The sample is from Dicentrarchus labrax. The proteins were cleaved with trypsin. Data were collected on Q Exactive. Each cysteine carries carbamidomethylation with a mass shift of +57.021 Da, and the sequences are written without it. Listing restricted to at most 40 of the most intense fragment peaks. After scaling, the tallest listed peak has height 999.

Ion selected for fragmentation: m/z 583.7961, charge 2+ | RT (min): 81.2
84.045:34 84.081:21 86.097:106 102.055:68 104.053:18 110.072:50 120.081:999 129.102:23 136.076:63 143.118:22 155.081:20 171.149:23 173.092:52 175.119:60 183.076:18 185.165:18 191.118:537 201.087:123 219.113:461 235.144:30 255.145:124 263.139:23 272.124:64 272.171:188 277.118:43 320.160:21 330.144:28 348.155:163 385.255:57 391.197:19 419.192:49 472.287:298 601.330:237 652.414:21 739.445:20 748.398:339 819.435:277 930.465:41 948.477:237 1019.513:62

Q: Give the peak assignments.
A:
120.08: imm F
191.12: a_2
219.11: b_2
748.40: y_6
472.29: y_4
819.44: y_7
601.33: y_5
948.48: y_8
272.17: y_2
348.16: b_3
255.15: y_2-NH3
201.09: internal AE
86.10: imm L/I
102.06: imm E
272.12: internal AEA
1019.51: y_9
175.12: y_1
385.26: y_3
173.09: internal AE-CO
419.19: b_4
277.12: internal FE
930.47: y_8-H2O
84.05: imm E-H2O
330.14: b_3-H2O
320.16: a_3
391.20: a_4
183.08: internal AE-H2O

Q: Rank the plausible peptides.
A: FAEAFESLPR
Probability: 99%

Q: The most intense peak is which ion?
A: m/z 120.081 represents imm F, namely the immonium ion of phenylalanine.